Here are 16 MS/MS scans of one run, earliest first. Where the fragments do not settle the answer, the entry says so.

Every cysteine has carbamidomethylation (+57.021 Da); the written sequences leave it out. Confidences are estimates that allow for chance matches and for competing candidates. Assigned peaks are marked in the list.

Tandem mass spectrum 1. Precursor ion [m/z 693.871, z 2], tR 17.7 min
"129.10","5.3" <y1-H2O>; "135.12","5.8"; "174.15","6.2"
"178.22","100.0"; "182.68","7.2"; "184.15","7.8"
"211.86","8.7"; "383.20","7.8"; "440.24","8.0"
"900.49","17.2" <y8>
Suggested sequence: KDKDPVNK(gg)SGGK 0.55
Neutral mass: 1385.727 Da

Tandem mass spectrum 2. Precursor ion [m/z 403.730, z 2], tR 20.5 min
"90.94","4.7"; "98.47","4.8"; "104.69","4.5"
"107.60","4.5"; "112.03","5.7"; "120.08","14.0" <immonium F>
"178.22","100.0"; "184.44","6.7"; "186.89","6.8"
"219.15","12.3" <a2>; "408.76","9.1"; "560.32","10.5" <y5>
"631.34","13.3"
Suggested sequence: FVAERGK 0.60
Neutral mass: 805.445 Da

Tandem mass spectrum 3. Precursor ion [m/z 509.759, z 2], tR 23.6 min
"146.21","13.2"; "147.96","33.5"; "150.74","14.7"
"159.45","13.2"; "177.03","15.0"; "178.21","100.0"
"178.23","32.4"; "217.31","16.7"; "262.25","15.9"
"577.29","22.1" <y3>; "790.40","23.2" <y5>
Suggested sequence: VENVCK(gg)R 0.65
Neutral mass: 1017.503 Da

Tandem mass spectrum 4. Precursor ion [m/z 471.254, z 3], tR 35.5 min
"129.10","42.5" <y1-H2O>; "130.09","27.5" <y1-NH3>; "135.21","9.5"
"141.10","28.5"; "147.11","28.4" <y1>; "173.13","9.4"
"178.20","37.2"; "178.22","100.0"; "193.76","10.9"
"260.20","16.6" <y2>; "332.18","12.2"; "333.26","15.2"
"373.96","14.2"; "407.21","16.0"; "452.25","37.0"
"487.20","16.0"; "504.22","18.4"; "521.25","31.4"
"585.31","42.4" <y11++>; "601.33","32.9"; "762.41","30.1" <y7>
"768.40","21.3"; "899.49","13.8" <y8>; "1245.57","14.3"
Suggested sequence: K(gg)AAQHGVCSVLK 0.90
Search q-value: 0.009 | Species: Homo sapiens | Neutral mass: 1410.740 Da | Residues the ladder does not order: A2-Q4, G6-V10

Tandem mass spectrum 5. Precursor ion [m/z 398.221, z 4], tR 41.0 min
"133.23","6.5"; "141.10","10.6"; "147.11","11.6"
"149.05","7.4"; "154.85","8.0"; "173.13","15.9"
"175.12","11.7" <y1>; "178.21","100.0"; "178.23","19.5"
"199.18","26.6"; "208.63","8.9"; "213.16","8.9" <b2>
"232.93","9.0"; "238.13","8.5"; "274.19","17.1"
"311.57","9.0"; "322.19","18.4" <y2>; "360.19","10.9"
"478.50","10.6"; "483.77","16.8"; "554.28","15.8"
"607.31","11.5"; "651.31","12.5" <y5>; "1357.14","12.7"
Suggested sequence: VISKPATK(gg)EAEFR 0.50; else VISK(gg)PATKEAEFR 0.30
Neutral mass: 1588.855 Da

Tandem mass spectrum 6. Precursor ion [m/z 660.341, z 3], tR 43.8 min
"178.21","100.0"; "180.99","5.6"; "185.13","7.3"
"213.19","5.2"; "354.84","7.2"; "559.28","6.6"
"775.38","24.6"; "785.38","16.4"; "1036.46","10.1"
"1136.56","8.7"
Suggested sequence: unassigned
Neutral mass: 1978.001 Da

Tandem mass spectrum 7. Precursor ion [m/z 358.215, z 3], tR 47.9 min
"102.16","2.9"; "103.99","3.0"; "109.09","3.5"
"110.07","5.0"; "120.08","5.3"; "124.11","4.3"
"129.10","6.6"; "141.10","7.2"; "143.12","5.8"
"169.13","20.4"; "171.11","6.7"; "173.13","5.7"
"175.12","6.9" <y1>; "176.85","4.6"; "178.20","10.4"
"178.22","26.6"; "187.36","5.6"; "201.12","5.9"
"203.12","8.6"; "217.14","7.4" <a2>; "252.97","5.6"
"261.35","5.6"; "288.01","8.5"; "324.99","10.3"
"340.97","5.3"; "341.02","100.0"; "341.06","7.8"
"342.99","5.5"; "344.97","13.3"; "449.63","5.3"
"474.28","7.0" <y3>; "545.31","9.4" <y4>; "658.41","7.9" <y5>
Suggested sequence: LMVALAK(gg)GR 0.60
Neutral mass: 1071.623 Da

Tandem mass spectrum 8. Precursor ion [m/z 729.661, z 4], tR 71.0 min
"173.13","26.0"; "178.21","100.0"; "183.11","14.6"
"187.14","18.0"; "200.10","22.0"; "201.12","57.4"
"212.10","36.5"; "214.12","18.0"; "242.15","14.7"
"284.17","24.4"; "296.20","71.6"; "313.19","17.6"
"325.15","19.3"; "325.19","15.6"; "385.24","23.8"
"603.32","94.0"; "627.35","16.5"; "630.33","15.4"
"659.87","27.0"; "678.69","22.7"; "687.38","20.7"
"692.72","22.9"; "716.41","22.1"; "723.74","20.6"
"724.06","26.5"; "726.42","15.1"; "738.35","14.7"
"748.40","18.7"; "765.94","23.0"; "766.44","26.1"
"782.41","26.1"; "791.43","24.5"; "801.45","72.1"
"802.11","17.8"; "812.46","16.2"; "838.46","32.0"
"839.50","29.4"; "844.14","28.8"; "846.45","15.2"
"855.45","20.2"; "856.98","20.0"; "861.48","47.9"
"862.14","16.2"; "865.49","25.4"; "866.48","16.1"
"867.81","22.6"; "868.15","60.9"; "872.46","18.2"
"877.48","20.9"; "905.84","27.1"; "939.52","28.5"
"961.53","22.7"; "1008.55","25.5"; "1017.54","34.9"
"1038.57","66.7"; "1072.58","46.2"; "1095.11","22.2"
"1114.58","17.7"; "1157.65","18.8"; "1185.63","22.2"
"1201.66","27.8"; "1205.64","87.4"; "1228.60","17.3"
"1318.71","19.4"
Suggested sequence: unidentified
Neutral mass: 2914.615 Da

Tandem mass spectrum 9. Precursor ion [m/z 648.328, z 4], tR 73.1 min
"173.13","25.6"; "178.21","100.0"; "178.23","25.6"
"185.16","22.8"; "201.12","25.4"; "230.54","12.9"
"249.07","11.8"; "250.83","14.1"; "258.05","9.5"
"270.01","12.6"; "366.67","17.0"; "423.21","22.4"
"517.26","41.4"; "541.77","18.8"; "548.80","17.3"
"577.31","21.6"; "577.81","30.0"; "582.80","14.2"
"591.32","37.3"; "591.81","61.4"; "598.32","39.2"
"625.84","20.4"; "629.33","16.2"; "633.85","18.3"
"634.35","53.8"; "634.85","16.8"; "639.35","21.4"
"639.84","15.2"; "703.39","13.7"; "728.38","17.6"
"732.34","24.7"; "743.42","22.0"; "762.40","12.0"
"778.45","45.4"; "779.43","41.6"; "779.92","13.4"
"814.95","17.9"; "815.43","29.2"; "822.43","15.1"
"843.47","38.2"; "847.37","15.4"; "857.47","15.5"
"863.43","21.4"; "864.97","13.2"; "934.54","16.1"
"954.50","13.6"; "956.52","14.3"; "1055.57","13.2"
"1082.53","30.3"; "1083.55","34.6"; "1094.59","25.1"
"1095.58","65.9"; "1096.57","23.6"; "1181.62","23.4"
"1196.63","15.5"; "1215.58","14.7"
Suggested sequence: no confident match
Neutral mass: 2589.283 Da

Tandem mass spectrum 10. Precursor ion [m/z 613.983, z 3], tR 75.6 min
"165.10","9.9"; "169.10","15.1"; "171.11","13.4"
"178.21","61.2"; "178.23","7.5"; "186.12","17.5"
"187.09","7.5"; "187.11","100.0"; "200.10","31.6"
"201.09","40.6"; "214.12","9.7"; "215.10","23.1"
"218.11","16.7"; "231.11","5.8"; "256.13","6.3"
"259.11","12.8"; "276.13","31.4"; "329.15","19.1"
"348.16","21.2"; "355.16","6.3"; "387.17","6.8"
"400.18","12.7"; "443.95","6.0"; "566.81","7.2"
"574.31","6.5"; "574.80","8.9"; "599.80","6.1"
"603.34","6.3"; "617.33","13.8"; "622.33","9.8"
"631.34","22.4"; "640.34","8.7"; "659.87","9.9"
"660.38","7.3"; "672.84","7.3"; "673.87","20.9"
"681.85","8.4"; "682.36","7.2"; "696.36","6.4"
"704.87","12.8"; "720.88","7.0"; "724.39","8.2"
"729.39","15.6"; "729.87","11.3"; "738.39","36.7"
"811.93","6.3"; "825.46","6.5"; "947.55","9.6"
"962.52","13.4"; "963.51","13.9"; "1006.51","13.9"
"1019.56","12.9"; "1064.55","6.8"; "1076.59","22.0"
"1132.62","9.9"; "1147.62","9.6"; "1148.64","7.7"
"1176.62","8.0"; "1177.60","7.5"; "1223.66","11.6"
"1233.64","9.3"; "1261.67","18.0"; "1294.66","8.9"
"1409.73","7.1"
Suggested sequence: unassigned
Neutral mass: 1838.927 Da

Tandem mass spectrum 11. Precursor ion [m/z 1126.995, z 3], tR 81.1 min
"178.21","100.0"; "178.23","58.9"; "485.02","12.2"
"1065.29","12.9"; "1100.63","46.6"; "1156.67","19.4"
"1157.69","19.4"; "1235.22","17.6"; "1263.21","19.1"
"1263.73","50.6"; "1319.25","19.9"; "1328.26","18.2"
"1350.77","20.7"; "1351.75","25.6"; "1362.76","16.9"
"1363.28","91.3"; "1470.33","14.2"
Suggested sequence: no peptide assigned
Neutral mass: 3377.963 Da

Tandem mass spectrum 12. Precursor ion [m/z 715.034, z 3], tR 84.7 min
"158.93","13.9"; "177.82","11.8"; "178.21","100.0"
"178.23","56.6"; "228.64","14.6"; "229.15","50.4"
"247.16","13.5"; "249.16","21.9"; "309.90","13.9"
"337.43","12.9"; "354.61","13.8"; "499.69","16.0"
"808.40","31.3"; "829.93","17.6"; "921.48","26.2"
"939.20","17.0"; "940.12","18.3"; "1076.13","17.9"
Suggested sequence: unassigned
Neutral mass: 2142.080 Da

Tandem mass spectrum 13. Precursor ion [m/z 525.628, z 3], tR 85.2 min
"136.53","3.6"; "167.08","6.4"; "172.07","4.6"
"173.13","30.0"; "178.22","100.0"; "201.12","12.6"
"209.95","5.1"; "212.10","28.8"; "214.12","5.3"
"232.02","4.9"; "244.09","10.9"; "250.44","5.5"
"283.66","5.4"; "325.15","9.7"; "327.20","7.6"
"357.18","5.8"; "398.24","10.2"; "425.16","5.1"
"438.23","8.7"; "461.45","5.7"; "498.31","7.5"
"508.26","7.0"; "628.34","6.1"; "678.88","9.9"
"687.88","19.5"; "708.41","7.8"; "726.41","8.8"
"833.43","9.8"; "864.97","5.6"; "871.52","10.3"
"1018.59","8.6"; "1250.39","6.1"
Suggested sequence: unassigned
Neutral mass: 1573.862 Da

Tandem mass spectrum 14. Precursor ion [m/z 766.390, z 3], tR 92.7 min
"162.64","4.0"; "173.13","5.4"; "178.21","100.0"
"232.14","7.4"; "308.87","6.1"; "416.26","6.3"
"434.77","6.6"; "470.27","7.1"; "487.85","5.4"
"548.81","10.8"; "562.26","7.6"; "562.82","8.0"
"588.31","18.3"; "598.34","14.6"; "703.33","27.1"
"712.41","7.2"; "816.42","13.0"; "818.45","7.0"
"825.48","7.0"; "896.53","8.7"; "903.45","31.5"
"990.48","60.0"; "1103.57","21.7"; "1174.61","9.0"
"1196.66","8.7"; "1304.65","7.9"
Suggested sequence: unidentified
Neutral mass: 2296.148 Da

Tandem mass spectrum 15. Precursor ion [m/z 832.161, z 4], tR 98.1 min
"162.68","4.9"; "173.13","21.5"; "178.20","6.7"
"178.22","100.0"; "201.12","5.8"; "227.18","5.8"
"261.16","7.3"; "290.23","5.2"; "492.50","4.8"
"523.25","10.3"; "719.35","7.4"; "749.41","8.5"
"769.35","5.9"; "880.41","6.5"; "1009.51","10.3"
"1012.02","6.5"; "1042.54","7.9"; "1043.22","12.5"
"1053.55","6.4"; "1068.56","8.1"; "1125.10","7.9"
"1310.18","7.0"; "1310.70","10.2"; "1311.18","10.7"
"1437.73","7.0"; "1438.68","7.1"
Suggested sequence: not identified
Neutral mass: 3324.615 Da

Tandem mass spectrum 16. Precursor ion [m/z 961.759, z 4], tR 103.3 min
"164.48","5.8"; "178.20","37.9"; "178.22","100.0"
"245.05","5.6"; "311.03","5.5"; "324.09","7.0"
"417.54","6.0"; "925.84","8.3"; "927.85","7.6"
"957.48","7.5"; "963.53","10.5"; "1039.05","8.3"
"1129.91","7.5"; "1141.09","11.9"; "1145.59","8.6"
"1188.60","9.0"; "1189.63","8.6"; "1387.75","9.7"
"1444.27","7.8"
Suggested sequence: not identified
Neutral mass: 3843.007 Da

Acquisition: Sample from Homo sapiens. Sample conditions: strain: HEK293T; material: cells; genotype: mysterin RING finger mutant (H4014N) overexpression; extract: K-ε-GG ubiquitin remnant peptide enrichment. Proteolysis: trypsin. The mass spectrometer used was Orbitrap Fusion Lumos, with HCD as the fragmentation method.